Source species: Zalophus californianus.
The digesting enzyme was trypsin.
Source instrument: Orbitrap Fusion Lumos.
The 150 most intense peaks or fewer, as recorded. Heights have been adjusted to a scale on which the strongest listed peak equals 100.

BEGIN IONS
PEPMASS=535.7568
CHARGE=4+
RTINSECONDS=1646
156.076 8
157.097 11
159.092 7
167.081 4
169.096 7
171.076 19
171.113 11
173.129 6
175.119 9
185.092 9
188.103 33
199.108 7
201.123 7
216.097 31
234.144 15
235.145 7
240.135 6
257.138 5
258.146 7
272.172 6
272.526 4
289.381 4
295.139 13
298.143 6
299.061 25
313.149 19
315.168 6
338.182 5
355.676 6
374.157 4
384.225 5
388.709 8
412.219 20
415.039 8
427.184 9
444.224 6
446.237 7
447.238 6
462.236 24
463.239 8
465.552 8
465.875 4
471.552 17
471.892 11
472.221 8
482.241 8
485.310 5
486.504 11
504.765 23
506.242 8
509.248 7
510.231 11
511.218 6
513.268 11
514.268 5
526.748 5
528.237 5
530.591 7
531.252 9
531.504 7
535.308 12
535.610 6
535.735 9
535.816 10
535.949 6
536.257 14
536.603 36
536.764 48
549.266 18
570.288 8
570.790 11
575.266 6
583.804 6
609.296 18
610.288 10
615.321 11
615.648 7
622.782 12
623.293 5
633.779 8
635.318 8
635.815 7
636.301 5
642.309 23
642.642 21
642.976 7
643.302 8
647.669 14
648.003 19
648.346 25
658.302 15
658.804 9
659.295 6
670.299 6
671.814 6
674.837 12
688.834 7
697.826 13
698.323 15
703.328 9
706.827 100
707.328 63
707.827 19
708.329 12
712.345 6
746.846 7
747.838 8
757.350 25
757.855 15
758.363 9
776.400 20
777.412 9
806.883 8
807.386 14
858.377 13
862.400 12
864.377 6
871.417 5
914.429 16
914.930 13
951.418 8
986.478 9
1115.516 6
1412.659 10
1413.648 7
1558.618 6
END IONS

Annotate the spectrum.
157.097 is int(PS-CO), 167.081 is int(PS-H2O), 169.096 is int(PA), 171.113 is int(TP-CO), 173.129 is int(VT-CO), 185.092 is int(PS), 188.103 is a2, 199.108 is int(TP), 201.123 is int(VT), 216.097 is b2, 234.144 is y2, 240.135 is int(EK-H2O), 258.146 is int(EK), 295.139 is b3-H2O, 313.149 is b3, 315.168 is int(SQV), 412.219 is int(PSQV), 427.184 is int(PAEE), 444.224 is y4-H2O, 462.236 is y4, 463.239 is y4 M+1, 471.552 is y13+++, 510.231 is b5-H2O, 511.218 is b5-NH3, 513.268 is int(PSQVT), 514.268 is int(PSQVT) M+1, 528.237 is b5, 531.252 is b15+++, 531.504 is precursor-NH3++++, 549.266 is y5, 609.296 is b6-H2O, 610.288 is b6-NH3, 622.782 is y11++, 636.301 is b18+++, 642.309 is y18+++, 642.642 is y18+++ M+1, 642.976 is y18+++ M+2, 658.302 is y12++, 658.804 is y12++ M+1, 670.299 is int(PAEEKD), 697.826 is y13-H2O++, 698.323 is y13-NH3++, 706.827 is y13++, 707.328 is y13++ M+1, 707.827 is y13++ M+2, 708.329 is y13++ M+3, 757.350 is y14++, 757.855 is y14++ M+1, 758.363 is y14++ M+2, 806.883 is y15++, 807.386 is b8-H2O, 858.377 is y8, 862.400 is y16-NH3++, 914.429 is y17++, 914.930 is y17++ M+1, 986.478 is y9, 1115.516 is y10, 1412.659 is y13

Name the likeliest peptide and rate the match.
NTPSQVTPAEEKDGHSPMSK (prob. 99%)

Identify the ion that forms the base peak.
The annotation at m/z 706.827 is y13++, which stands for the last 13 residues (PAEEKDGHSPMSK), charge 2+.

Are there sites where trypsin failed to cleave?
Missed cleavages: 1; C-terminal to K12.

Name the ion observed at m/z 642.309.
The ion y18+++ gives the peak at m/z 642.309; it corresponds to the last 18 residues (PSQVTPAEEKDGHSPMSK), charge 3+.